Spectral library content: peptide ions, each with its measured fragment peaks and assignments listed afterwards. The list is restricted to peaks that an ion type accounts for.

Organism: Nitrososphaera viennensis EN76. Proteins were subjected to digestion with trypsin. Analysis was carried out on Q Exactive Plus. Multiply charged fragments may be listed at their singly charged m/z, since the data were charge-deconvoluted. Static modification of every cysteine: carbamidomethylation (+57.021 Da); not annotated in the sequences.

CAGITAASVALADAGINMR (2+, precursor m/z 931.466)
175.119 10 y1
204.079 9 a2
232.075 35 b2
289.096 100 b3
374.186 31 a4
402.179 16 b4
420.203 5 y3
556.253 8 b6-H2O
627.294 6 b7-H2O
645.301 4 b7
661.343 48 y6
714.325 6 b8-H2O
776.369 12 y7
847.404 39 y8
960.497 16 y9
1031.524 77 y10
1130.599 23 y11
1288.676 38 y13
1359.705 41 y14
1460.745 81 y15
Confidence in the match: 99%